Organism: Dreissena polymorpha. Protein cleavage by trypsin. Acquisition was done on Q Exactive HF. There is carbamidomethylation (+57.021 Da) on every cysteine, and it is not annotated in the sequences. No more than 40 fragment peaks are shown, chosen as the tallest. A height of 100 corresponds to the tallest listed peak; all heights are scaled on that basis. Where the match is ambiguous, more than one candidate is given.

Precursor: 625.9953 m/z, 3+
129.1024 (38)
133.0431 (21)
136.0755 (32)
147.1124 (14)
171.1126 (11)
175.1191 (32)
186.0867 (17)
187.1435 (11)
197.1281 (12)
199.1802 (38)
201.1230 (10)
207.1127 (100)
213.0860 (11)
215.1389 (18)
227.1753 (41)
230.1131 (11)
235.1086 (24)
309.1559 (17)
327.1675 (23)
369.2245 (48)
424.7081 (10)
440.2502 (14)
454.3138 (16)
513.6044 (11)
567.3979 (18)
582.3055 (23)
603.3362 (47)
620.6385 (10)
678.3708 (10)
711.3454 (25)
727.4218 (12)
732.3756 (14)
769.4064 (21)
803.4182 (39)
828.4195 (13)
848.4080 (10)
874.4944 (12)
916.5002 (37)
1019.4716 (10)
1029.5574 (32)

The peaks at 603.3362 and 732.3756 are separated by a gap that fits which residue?
A difference of 129.0394 is observed; it matches glutamate (E), residue mass 129.0426.

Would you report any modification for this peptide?
No modifications to list.

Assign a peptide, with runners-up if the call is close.
SFGQTPTQLLAEPHPPR (0.99)

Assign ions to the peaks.
a2 = 207.1127 | y3 = 369.2245 | y5 = 603.3362 | y7 = 803.4182 | y8 = 916.5002 | y1 = 175.1191 | b2 = 235.1086 | QTP internal = 327.1675 | QTP-H2O internal = 309.1559 | PTQL internal = 440.2502 | y6 = 732.3756 | y12 2+ = 678.3708

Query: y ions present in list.
y1, y3, y5, y6, y7, y8 and y12.